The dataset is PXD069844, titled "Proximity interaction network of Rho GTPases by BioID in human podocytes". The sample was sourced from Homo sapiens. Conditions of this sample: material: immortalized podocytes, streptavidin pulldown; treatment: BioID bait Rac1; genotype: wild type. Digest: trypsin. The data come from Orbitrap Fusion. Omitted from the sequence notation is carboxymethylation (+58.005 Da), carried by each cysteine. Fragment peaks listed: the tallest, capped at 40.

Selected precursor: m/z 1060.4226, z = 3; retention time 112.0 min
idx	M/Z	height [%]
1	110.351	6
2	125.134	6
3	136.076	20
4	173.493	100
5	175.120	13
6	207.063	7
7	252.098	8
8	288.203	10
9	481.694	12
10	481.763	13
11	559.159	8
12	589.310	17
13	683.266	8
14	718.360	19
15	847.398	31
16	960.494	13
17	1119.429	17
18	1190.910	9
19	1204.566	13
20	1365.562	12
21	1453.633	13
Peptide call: TEQDHYETDYTTGGESCDELEEDWIR (confidence 90%)
PTMs: only the fixed ones
Formula: C132H187N33O57S
Matched intensity: 49%
Bond coverage: 9 of 25
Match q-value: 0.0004
Organism: Homo sapiens
Observed mass: 3178.246 Da
Order taken from the database: T1-D9, Y10-S16, D18-E19, D23-W24
Matched peaks: y6 847.40; imm Y 136.08; y5 718.36; y4 589.31; b9 1119.43; y1 175.12; y9 1204.57; y7 960.49; y10 1365.56; y2 288.20; b11-H2O++ 683.27